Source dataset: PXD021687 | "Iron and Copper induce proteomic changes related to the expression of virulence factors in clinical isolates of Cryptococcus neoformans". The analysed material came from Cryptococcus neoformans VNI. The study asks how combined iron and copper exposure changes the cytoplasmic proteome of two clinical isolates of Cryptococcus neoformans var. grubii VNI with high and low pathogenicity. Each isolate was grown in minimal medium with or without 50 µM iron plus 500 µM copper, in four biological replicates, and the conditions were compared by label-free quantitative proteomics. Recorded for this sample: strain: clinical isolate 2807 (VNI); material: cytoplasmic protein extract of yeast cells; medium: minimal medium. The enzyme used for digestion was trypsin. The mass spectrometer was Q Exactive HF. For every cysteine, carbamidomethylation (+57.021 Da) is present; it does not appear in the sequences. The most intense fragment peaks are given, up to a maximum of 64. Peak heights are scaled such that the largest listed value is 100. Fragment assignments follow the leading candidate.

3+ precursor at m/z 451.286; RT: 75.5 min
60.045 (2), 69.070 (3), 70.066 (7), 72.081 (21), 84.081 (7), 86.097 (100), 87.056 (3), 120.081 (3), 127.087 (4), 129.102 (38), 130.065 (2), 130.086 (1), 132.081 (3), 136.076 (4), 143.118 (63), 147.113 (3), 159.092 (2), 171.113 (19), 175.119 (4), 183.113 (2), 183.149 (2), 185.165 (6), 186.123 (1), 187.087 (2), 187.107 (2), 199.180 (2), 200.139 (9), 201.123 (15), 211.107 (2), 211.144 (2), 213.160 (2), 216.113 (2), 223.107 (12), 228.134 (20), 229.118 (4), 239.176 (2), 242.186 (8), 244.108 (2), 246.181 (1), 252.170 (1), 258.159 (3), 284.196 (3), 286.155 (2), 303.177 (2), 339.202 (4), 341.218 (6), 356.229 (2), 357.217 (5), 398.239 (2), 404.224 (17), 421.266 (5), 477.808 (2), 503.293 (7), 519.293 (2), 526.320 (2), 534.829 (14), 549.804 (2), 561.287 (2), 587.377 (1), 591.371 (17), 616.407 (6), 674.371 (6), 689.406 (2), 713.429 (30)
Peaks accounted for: [(175.119, "y1"), (303.177, "y2"), (404.224, "y3"), (503.293, "y4"), (713.429, "y6"), (357.217, "y6 2+"), (421.266, "y7 2+"), (477.808, "y8 2+"), (534.829, "y9 2+"), (591.371, "y10 2+"), (171.113, "b2"), (284.196, "b3"), (398.239, "b4"), (526.320, "y9-NH3 2+"), (143.118, "a2"), (183.113, "internal VT-H2O"), (183.149, "internal PL-CO"), (185.165, "internal LV-CO"), (200.139, "internal IN-CO"), (201.123, "internal VT"), (211.144, "internal PL"), (213.160, "internal LV"), (228.134, "internal IN"), (242.186, "internal LK"), (341.218, "internal LIN"), (356.229, "internal NLK"), (70.066, "imm(P)"), (72.081, "imm(V)"), (84.081, "imm(K-NH3)"), (86.097, "imm(L/I)"), (87.056, "imm(N)")]
Interpretation: GLINLKPLVTQR
Reliability: very strong
PTMs: none; Share of listed intensity explained: 76%; Bonds covered: 9 of 11; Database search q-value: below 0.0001; From protein: Chlorophyll synthesis pathway protein BchC (CNAG_00115, J9VFX5); Position in protein: 335-346; Species: Cryptococcus neoformans; Measured neutral mass: 1350.836 Da; Order taken from the database: G1-L2, P7-L8